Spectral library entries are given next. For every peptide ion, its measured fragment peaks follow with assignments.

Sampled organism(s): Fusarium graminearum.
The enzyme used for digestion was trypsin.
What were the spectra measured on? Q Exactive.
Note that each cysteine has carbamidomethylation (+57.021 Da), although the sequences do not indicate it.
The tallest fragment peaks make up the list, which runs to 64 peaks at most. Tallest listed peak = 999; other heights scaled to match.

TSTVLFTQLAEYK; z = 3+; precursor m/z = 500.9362
110.0720 / 102
116.0712 / 117
119.0818 / 71
120.0814 / 999 "imm F"
129.0663 / 49
129.1027 / 250 "y(1)-H2O"
130.0868 / 111 "y(1)-NH3"
136.0761 / 252 "imm Y"
143.0820 / 114
147.1133 / 229 "y(1)"
161.0926 / 264 "a(2)"
171.0771 / 75 "b(2)-H2O"
173.1290 / 230 "internal-TV-CO"
175.1194 / 55
185.1288 / 87 "internal-LA"
185.1652 / 65
189.0874 / 152 "b(2)"
197.1291 / 75
199.1808 / 89
201.0877 / 132 "internal-AE"
201.1242 / 174 "internal-TV"
212.1035 / 53 "internal-TQ-H2O"
230.1142 / 145 "internal-TQ"
231.1138 / 84
233.1660 / 54 "internal-LF-CO"
252.1352 / 54
254.1146 / 121
261.1599 / 73 "internal-LF"
270.1452 / 116 "internal-STV-H2O"
272.1248 / 206 "b(3)-H2O"
280.1410 / 64
288.1564 / 56 "internal-STV"
290.1357 / 52 "b(3)"
292.1656 / 69 "y(2)-H2O"
296.1613 / 59 "internal-LAE-H2O"
296.1981 / 48 "internal-TVL-H2O"
310.1768 / 598 "y(2)"
314.1718 / 129 "internal-LAE"
314.2084 / 58 "internal-TVL"
343.2000 / 71 "internal-TQL"
344.1982 / 63
353.1832 / 55
367.1986 / 85 "y(6)-H2O++"
371.1936 / 227 "b(4)-H2O"
389.2042 / 133 "b(4)"
421.2092 / 194 "y(3)-H2O"
425.2048 / 55
439.2189 / 110 "y(3)"
466.2682 / 112
474.2932 / 54
484.2799 / 119 "b(5)-H2O"
510.2575 / 482 "y(4)"
519.2689 / 113
613.3389 / 66
618.3385 / 87
623.3416 / 403 "y(5)"
717.4053 / 70
733.3934 / 69 "y(6)-H2O"
734.3735 / 219 "y(6)-NH3"
751.4013 / 136 "y(6)"
830.4993 / 76
852.4509 / 106 "y(7)"
981.5077 / 69 "y(8)-H2O"
993.5588 / 101
ID confidence: secure, 99%

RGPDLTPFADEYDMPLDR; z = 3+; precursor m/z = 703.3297
175.1195 / 342 "y(1)"
177.0046 / 63
187.0721 / 87 "internal-AD"
192.0152 / 74
208.9765 / 42
210.0259 / 759
217.0825 / 64 "internal-DE-CO"
217.1344 / 180 "internal-PF-CO"
244.0932 / 52
245.0773 / 130 "internal-DE"
245.1293 / 141 "internal-PF"
246.1274 / 136
250.6460 / 71 "y(4)++"
274.1230 / 246
276.1182 / 56
279.0987 / 46 "internal-YD"
290.1464 / 87 "y(2)"
311.6696 / 101 "b(6)-H2O++"
316.1146 / 41 "internal-ADE"
316.1665 / 102 "y(5)++"
360.1963 / 89 "b(7)-H2O++"
369.2036 / 44 "b(7)++"
370.0281 / 181
373.1909 / 160
375.1911 / 70
388.0387 / 83
390.1303 / 39
403.2325 / 47 "y(3)"
426.2098 / 287 "b(4)"
431.1937 / 266 "internal-PFAD"
483.2589 / 113 "y(4)-NH3"
500.2842 / 760 "y(4)"
532.2407 / 46
539.2946 / 193 "b(5)"
560.2374 / 67 "internal-PFADE"
581.2904 / 62
593.2526 / 96
596.3160 / 168
612.3476 / 165 "a(6)"
622.3325 / 375 "b(6)-H2O"
631.3251 / 762 "y(5)"
640.3433 / 999 "b(6)"
722.2947 / 53
746.3521 / 670 "y(6)"
779.3192 / 275
838.3257 / 56
856.4722 / 150 "a(8)"
884.4643 / 308 "b(8)"
892.4003 / 45
909.4150 / 476 "y(7)"
927.5055 / 137 "a(9)"
931.4061 / 46
949.4246 / 174
955.5024 / 225 "b(9)"
1020.4454 / 66 "y(8)-H2O"
1038.4600 / 180 "y(8)"
1062.5115 / 45
1070.5300 / 371 "b(10)"
1153.4867 / 261 "y(9)"
1171.5731 / 59 "a(11)"
1199.5732 / 257 "b(11)"
1224.5238 / 149 "y(10)"
1371.5946 / 61 "y(11)"
1477.6624 / 121 "b(13)"
ID confidence: secure, 99%

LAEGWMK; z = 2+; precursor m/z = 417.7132
70.0661 / 27
72.0817 / 36
84.0452 / 10 "imm E-H2O"
84.0816 / 40 "imm K-NH3"
86.0972 / 999 "imm L/I"
102.0556 / 20 "imm E"
104.0535 / 29 "imm M"
110.0719 / 16
120.0813 / 32
129.1028 / 71 "y(1)-H2O"
130.0867 / 38 "y(1)-NH3"
136.0761 / 16
147.1132 / 84 "y(1)"
155.0819 / 20
157.1340 / 281 "a(2)"
159.0921 / 138 "imm W"
170.0604 / 14
173.0928 / 12 "internal-AE-CO"
173.1290 / 28
175.1195 / 20
185.1290 / 133 "b(2)"
187.0874 / 22
187.1446 / 24
201.0878 / 18 "internal-AE"
216.1152 / 18 "internal-GW-CO"
230.0777 / 17
234.1456 / 25
244.1088 / 50 "internal-GW"
258.1098 / 14 "internal-AEG"
260.1431 / 16 "y(2)-H2O"
278.1539 / 140 "y(2)"
355.1411 / 36 "internal-EGW-H2O"
373.1516 / 69 "internal-EGW"
410.1828 / 10
444.1890 / 28 "internal-AEGW"
464.2340 / 24 "y(3)"
494.3000 / 11
499.2314 / 12
521.2549 / 82 "y(4)"
632.2877 / 27 "y(5)-H2O"
650.2983 / 73 "y(5)"
721.3360 / 93 "y(6)"
ID confidence: secure, 99%